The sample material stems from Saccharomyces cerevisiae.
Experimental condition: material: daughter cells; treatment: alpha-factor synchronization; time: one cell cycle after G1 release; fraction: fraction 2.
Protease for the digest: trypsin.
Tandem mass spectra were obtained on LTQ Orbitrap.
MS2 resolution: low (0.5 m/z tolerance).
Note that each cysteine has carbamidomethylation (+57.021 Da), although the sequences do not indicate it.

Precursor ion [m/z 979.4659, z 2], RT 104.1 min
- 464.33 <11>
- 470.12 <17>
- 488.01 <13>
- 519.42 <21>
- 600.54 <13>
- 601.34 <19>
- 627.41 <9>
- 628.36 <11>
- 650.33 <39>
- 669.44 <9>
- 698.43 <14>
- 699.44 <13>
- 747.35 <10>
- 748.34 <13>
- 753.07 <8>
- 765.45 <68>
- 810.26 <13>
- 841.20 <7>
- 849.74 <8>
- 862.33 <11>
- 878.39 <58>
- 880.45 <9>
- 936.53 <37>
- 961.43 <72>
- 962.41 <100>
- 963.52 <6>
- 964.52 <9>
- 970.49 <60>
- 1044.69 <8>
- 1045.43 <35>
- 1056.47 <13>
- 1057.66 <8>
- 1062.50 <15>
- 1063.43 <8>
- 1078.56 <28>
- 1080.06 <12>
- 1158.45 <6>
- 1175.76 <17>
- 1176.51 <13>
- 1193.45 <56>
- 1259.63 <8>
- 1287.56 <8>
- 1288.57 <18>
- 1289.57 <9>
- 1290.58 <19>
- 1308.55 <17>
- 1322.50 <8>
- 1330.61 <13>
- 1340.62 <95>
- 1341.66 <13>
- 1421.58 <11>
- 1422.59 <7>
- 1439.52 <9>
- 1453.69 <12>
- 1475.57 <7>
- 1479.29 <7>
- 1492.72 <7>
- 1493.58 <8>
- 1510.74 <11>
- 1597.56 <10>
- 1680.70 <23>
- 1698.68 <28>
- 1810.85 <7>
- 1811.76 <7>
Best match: QMTSGIFDTVIDMGSDIK (very strong, 99%)
Mods: none
Mass error: -0.0 ppm
Explained intensity: 55%
Cleavages seen: 9 of 17
Protein's organism: Saccharomyces cerevisiae
Precursor neutral mass: 1956.917 Da
Residues whose order the peaks leave open: Q1-T3, T9-V10, I11-D12, G14-K18
Ion assignments:
b5-NH3	488.01
y5	519.42
b6-NH3	601.34
y6	650.33
b7-H2O or y7-H2O	747.35
b7-NH3 or y7-NH3	748.34
y7 or b7	765.45
b8-H2O	862.33
y8	878.39
b8	880.45
b9-NH3	964.52
parent-H2O++	970.49
b10-H2O	1062.50
y10	1078.56
b11-NH3 or y11-NH3	1176.51
y11	1193.45
b12-H2O	1290.58
b12	1308.55
y12	1340.62
y12 M+1	1341.66
b13-H2O	1421.58
b13	1439.52
y13	1453.69
y14-H2O	1492.72
y14	1510.74
y15	1597.56
b16-H2O or y16-H2O	1680.70
b16 or y16	1698.68